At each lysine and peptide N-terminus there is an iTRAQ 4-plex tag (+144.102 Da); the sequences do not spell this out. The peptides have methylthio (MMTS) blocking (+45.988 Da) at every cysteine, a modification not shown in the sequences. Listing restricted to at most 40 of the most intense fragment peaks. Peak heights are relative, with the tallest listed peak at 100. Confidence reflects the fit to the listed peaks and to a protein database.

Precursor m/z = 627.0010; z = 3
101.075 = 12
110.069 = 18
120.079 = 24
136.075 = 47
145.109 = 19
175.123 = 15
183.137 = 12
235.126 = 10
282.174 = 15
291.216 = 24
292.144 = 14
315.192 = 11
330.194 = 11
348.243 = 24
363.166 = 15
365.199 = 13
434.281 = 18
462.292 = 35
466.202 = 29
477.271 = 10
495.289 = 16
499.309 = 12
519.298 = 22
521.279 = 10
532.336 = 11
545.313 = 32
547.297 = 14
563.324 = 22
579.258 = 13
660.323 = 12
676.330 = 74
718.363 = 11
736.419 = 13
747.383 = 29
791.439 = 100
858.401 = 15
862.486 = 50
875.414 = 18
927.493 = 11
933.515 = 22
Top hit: LGFTLDAAAQAPIAACR, 0.90
Chemical formula: C79[13C]3H135N22[15N]O23S2 | Calculated monoisotopic mass: 1877.9614 Da | Mass error: +10.5 ppm | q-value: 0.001 | Protein match: Poly(A) polymerase I (pcnB, B7JBN1) | Organism: Acidithiobacillus ferrooxidans
Peaks accounted for: immonium F (120.08), whole tag (145.11), a3 (434.28), b3 (462.29), b4-H2O (545.31), b4 (563.32), y6 (676.33), b6 (791.44), y8-NH3 (858.40), b7 (862.49), y8 (875.41), b8 (933.52)

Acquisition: Taxonomy: Acidithiobacillus ferrooxidans ATCC 53993. Sample conditions: strain: ATCC 53993; material: cells; itraq mix: control (114), adapted to 100 mM CdSO4 (115), 60 min shock in 75 mM CdSO4 (116). Protease used: trypsin. The spectra were recorded on TripleTOF 5600.